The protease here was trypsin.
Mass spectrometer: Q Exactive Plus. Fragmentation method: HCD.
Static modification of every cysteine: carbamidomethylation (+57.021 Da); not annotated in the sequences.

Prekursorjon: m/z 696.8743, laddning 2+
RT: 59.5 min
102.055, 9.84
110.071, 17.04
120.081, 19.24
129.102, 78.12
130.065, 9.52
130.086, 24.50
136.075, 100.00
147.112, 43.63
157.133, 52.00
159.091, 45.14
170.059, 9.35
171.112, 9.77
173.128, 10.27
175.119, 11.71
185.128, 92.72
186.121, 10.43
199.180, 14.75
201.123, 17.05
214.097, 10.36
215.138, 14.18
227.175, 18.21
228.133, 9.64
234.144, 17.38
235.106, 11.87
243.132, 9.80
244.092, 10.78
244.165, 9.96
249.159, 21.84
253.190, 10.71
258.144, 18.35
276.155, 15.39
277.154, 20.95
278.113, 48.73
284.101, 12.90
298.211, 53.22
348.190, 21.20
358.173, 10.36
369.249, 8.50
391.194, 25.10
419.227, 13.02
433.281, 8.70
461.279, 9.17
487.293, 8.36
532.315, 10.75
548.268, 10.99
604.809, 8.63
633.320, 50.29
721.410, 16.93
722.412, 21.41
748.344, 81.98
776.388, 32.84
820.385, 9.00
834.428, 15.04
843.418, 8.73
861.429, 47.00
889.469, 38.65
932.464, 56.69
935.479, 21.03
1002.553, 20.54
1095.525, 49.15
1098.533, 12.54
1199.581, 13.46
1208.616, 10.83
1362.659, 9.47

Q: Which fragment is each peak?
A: 147.112 is y1, 276.155 is y2, 633.320 is y6, 748.344 is y7, 861.429 is y8, 932.464 is y9, 1095.525 is y10, 548.268 is y10^2+, 1208.616 is y11, 604.809 is y11^2+, 185.128 is b2, 298.211 is b3, 461.279 is b4, 532.315 is b5, 1002.553 is b10, 129.102 is y1-H2O, 130.086 is y1-NH3, 258.144 is y2-H2O, 843.418 is y8-H2O, 157.133 is a2, 433.281 is a4, 186.121 is int GK, 199.180 is int LL-CO, 227.175 is int LL, 235.106 is int YA, 249.159 is int LY-CO, 277.154 is int LY, 348.190 is int LYA, 358.173 is int N(+0.98)GGK, 102.055 is imm E, 136.075 is imm Y

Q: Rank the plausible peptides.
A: ALLYAIN(+0.98)GGKDEK
Probability correct: 99%
Could also be: n/a

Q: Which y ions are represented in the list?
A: y1, y2, y6, y7, y8, y9, y10 and y11.